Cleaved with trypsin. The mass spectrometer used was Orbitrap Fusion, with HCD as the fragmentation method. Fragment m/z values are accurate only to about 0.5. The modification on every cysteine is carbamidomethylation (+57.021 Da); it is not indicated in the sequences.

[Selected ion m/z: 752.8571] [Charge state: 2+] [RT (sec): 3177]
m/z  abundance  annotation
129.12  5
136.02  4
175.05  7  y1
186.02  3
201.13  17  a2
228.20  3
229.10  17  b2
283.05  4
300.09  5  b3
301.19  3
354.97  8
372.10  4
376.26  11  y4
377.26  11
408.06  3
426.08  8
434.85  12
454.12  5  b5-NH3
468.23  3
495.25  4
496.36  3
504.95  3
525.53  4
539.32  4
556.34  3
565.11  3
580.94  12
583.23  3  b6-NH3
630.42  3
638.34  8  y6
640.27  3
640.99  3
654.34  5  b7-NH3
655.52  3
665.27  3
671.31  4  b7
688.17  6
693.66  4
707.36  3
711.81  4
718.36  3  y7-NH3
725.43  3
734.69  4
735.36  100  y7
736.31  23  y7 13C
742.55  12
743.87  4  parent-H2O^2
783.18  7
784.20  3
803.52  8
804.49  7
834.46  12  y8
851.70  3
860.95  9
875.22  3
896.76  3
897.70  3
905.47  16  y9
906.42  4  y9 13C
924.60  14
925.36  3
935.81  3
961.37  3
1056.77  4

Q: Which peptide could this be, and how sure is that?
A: DLANGEAVPFDGSGR
Probability correct: 0.99

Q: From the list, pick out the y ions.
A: y1, y4, y6, y7, y8 and y9.

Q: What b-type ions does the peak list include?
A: b2, b3 and b7.

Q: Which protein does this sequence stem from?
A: Division/cell wall cluster transcriptional repressor MraZ (N4G62_11660, A0ABU5LRY5, Sphingomonas sanguinis), residues 110 to 124; it is shared, with other genes numbering 3.